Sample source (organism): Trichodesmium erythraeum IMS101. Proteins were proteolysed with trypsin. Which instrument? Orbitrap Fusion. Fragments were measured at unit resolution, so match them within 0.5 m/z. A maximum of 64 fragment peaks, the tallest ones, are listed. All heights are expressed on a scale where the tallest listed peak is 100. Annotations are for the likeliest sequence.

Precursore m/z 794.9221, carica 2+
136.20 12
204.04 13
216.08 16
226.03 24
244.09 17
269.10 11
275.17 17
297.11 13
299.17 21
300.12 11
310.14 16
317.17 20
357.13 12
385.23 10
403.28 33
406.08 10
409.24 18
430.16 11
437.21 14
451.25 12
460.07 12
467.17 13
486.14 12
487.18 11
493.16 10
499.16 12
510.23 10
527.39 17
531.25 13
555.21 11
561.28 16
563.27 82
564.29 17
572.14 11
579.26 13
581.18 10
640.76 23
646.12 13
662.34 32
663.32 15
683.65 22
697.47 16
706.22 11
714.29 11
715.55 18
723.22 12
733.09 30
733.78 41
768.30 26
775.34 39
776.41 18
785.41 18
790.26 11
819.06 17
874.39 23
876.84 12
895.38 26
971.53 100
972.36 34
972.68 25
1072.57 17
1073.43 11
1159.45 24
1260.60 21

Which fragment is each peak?
y2 (204.04), y3 (275.17), y5-H2O (385.23), y5 (403.28), b4 (430.16), b5-H2O (499.16), y6 (563.27), y6 isotope (564.29), y7 (662.34), y7 isotope (663.32), b7-H2O (697.47), b7 (715.55), y8 (775.34), y8 isotope (776.41), y9 (874.39), y10 (971.53), y10 isotope (972.36), y11 (1072.57), y11 isotope (1073.43), y12 (1159.45), y13 (1260.60)

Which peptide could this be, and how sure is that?
ISQTSTPVIVC(cam)GAAGK [very strong, 99%]

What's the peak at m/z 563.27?
What appears at m/z 563.27 is y6, namely the last 6 residues (CGAAGK), charge 1+.